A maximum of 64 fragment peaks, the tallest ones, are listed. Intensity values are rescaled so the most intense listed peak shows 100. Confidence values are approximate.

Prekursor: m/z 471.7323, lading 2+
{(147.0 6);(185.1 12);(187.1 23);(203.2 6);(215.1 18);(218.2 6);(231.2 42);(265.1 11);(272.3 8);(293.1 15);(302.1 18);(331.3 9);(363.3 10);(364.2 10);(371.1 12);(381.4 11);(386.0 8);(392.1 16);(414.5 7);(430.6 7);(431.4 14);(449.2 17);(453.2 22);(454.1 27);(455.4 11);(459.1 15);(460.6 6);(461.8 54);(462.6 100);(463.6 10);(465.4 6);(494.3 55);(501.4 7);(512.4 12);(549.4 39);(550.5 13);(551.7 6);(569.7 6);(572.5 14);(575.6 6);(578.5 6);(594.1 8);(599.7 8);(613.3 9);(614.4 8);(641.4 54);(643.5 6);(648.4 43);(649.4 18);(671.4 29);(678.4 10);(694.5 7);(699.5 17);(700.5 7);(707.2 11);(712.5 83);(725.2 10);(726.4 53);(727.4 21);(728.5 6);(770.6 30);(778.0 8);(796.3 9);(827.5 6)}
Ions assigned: 147.0 -> y1 +K; 218.2 -> y2 +A; 331.3 -> y3 +I; 494.3 -> y4 +Y; 641.4 -> y5 +F; 712.5 -> y6 +A; 827.5 -> y7 +D; 414.5 -> y7++; 231.2 -> b2 +DD; 302.1 -> b3 +A; 449.2 -> b4 +F; 725.2 -> b6 +YI; 796.3 -> b7 +A; 694.5 -> y6-H2O; 203.2 -> a2; 462.6 -> p-H2O++
Peptide: DDAFYIAK
Confidence: high
Monoisotopic mass: 941.4494 Da; Backbone bonds with an ion: 7 of 7; Precursor neutral mass: 941.450 Da

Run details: The study's record names Bathymodiolus thermophilus and Bathymodiolus azoricus. Conditions of this sample: material: gill tissue. Peptides were produced with trypsin as the protease. Low-resolution MS/MS; allow 0.5 m/z on fragment masses.